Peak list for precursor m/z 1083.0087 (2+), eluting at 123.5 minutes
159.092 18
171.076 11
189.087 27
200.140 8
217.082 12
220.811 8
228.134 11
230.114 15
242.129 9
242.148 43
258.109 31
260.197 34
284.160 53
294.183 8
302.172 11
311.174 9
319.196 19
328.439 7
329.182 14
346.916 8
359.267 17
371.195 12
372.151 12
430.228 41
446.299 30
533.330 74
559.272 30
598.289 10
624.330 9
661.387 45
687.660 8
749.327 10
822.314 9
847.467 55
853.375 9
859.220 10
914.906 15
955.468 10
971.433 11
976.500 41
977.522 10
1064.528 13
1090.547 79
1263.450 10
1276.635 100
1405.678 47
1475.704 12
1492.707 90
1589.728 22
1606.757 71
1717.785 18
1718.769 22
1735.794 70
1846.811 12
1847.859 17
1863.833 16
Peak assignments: 260.197 y2 | 359.267 y3 | 446.299 y4 | 533.330 y5 | 661.387 y6 | 847.467 y7 | 976.500 y8 | 1090.547 y9 | 1276.635 y10 | 1405.678 y11 | 1492.707 y12 | 1606.757 y13 | 1735.794 y14 | 1863.833 y15 | 189.087 b2 | 302.172 b3 | 430.228 b4 | 559.272 b5 | 1589.728 y13-NH3 | 1717.785 y14-H2O | 1718.769 y14-NH3 | 1846.811 y15-NH3 | 171.076 b2-H2O | 284.160 b3-H2O | 217.082 internal SE | 230.114 internal QE-CO | 242.148 internal LQ | 258.109 internal QE | 311.174 internal SLQ-H2O | 329.182 internal SLQ | 371.195 internal LQE | 372.151 internal QEN | 159.092 imm W
First choice: TSLQENSEWNEWQSSVLK
Certainty: 99%
Modifications: none
Order not shown by the fragments: T1-S2, L17-K18

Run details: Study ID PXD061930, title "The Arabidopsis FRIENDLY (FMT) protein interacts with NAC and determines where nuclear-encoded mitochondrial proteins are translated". Derived from Arabidopsis thaliana. Recorded for this sample: material: seedlings; time: 8 days growth, 6 h biotin labelling; medium: liquid medium; extract: streptavidin-purified biotinylated proteins, on-bead trypsin digest. The proteins were cleaved with trypsin. Data were collected on Q Exactive Plus.